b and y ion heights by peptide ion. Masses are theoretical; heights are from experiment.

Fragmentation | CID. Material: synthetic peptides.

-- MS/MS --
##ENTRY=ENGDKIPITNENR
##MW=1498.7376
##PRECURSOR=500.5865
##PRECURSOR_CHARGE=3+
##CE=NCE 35
• 266.627	100 y4++
• 289.162	200 y2
• 317.151	700 y5++
• 377.690	100 b7++
• 418.204	400 y3
• 422.220	9999 y7++
• 434.232	500 b8++
• 478.762	900 y8++
• 484.756	400 b9++
• 532.247	800 y4
• 541.777	100 b10++
• 600.323	100 y10++
• 606.299	100 b11++
• 628.833	200 y11++
• 633.295	2099 y5
• 657.320	1000 b6
• 663.320	100 b12++
• 685.855	200 y12++
• 746.379	300 y6
• 843.432	500 y7

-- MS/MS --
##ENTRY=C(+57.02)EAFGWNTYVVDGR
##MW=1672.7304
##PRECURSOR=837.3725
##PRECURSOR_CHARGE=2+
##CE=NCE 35
• 290.081	1250 b2
• 347.167	1875 y3
• 361.118	5000 b3
• 446.236	3125 y4
• 508.186	1875 b4
• 545.304	4375 y5
• 565.208	1250 b5
• 657.317	1250 y11++
• 692.836	8124 y12++
• 708.367	3125 y6
• 751.287	2500 b6
• 809.415	5624 y7
• 923.458	6874 y8
• 966.377	1250 b8
• 1109.537	4375 y9
• 1129.441	1875 b9
• 1166.559	9999 y10
• 1228.509	1875 b10
• 1313.627	4375 y11
• 1327.578	1875 b11
• 1384.664	3125 y12
• 1442.604	1250 b12

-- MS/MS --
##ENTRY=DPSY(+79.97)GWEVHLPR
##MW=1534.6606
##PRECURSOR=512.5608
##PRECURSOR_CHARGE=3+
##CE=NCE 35
• 175.119	225 y1
• 213.087	899 b2
• 261.661	1798 y4++
• 272.172	786 y2
• 300.119	674 b3
• 311.195	2134 y5++
• 375.716	562 y6++
• 385.256	1348 y3
• 468.756	1685 y7++
• 497.267	4158 y8++
• 522.315	899 y4
• 543.149	562 b4
• 576.213	562 b9++
• 600.170	225 b5
• 618.782	5167 y9++
• 621.383	449 y5
• 632.755	337 b10++
• 662.298	9999 y10++
• 681.282	337 b11++
• 710.824	112 y11++
• 750.426	337 y6
• 786.249	225 b6
• 915.292	786 b7
• 1014.360	112 b8

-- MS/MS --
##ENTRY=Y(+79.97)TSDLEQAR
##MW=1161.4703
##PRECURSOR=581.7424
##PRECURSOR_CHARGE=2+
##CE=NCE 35
• 175.119	500 y1
• 246.156	1500 y2
• 345.085	3501 b2
• 374.215	3899 y3
• 409.704	300 y7++
• 432.117	1000 b3
• 460.228	300 y8++
• 503.257	6201 y4
• 547.144	1400 b4
• 616.341	2400 y5
• 660.228	2500 b5
• 731.368	2500 y6
• 789.270	1999 b6
• 818.400	9999 y7
• 917.329	1400 b7
• 919.448	300 y8
• 988.366	1300 b8

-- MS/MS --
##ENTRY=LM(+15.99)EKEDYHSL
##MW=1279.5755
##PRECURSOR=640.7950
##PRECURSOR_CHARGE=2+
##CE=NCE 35
• 219.134	400 y2
• 261.127	900 b2
• 356.193	1100 y3
• 382.167	200 y6++
• 390.169	800 b3
• 446.214	200 y7++
• 510.735	700 y8++
• 518.264	3798 b4
• 519.256	7001 y4
• 531.732	8700 b8++
• 575.248	7900 b9++
• 584.253	4499 y9++
• 634.283	500 y5
• 647.307	500 b5
• 762.334	9999 b6
• 763.326	3701 y6
• 891.421	1000 y7
• 925.397	1600 b7
• 1020.463	1999 y8
• 1062.456	1400 b8

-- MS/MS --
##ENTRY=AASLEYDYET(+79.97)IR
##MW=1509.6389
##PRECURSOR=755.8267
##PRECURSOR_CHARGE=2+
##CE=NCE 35
• 230.114	200 b3
• 288.203	1400 y2
• 343.198	700 b4
• 469.217	2900 y3
• 472.240	2500 b5
• 584.732	500 y8++
• 598.260	1600 y4
• 635.304	2099 b6
• 641.274	1600 y9++
• 684.790	3300 y10++
• 720.308	300 y11++
• 761.323	700 y5
• 876.350	6201 y6
• 913.394	1200 b8
• 1039.413	9999 y7
• 1042.436	2199 b9
• 1168.456	3701 y8
• 1223.450	100 b10
• 1281.540	700 y9
• 1336.534	1000 b11
• 1368.572	300 y10